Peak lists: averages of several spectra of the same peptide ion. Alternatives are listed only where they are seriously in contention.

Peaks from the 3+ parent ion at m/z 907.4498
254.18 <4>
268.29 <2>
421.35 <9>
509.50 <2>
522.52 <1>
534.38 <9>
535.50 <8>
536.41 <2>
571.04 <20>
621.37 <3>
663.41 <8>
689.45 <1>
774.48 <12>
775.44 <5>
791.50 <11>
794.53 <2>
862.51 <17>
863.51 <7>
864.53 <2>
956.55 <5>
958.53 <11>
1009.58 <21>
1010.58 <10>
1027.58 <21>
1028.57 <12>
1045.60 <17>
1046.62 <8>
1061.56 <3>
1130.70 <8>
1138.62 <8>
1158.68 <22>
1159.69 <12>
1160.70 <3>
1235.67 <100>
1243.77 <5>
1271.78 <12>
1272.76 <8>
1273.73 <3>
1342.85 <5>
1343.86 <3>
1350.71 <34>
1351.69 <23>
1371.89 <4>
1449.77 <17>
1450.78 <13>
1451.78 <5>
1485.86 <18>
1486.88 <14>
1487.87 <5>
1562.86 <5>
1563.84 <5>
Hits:
* AYDRNPGLASLLVDPEFAQEIMDR (99%)
Explained intensity: 88% | Cleavages seen: 15 of 23
Peak identities:
| m/z | ion |
|---|---|
| 421.35 | y3 |
| 534.38 | y4 |
| 571.04 | b11-18^2 |
| 663.41 | y5 |
| 774.48 | b7 |
| 775.44 | b7 iso1 |
| 791.50 | y6 |
| 862.51 | y7 |
| 863.51 | y7 iso1 |
| 956.55 | b18-18^2 |
| 958.53 | b9 |
| 1009.58 | y8 |
| 1010.58 | y8 iso1 |
| 1027.58 | b10-18 |
| 1045.60 | b10 |
| 1046.62 | b10 iso1 |
| 1130.70 | a11 |
| 1138.62 | y9 |
| 1158.68 | b11 |
| 1159.69 | b11 iso1 |
| 1235.67 | y10 |
| 1243.77 | y22^2 |
| 1271.78 | b12 |
| 1272.76 | b12 iso1 |
| 1342.85 | a13 |
| 1350.71 | y11 |
| 1351.69 | y11 iso1 |
| 1449.77 | y12 |
| 1450.78 | y12 iso1 |
| 1485.86 | b14 |
| 1486.88 | b14 iso1 |
| 1562.86 | y13 |
| 1563.84 | y13 iso1 |

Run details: Source species: Zea mays. How were the ions fragmented? By HCD. Fragments were measured at unit resolution, so match them within 0.5 m/z.